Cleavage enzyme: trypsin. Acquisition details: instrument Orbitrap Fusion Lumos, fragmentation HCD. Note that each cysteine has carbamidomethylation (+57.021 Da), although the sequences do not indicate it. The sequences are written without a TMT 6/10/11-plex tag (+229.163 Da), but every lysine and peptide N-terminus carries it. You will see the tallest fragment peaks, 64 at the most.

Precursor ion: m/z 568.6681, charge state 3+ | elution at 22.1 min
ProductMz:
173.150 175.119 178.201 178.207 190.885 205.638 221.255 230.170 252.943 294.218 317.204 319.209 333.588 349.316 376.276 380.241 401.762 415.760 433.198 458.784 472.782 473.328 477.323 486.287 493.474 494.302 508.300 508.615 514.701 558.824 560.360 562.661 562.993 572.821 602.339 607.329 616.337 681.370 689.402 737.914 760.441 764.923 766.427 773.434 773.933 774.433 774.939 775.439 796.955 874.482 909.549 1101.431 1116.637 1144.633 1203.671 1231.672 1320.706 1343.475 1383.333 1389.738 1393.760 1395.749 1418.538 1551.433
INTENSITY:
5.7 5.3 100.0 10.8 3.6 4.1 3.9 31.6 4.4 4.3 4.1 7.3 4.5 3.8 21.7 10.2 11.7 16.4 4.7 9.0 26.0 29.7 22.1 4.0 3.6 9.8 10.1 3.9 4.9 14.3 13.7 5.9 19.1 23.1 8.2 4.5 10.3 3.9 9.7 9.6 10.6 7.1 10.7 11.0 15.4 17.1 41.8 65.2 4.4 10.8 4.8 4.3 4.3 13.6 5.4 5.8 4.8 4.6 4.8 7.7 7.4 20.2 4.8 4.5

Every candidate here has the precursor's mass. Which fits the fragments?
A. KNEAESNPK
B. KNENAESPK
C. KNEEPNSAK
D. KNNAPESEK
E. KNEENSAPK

Option B: KNENAESPK.

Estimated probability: 0.99
Peak identities: tag ion = 230.170 | b_1^2 = 294.218 | y_1 = 376.276 | b_3^2 = 415.760 | b_4^2 = 472.782 | y_2 = 473.328 | b_5^2 = 508.300 | y_3 = 560.360 | parent-18^3 = 562.661 | parent-17^3 = 562.993 | b_6^2 = 572.821 | b_7-18^2 = 607.329 | b_7^2 = 616.337 | y_4 = 689.402 | y_5 = 760.441 | y_6 = 874.482 | a_6 = 1116.637 | b_6 = 1144.633 | a_7 = 1203.671 | b_7 = 1231.672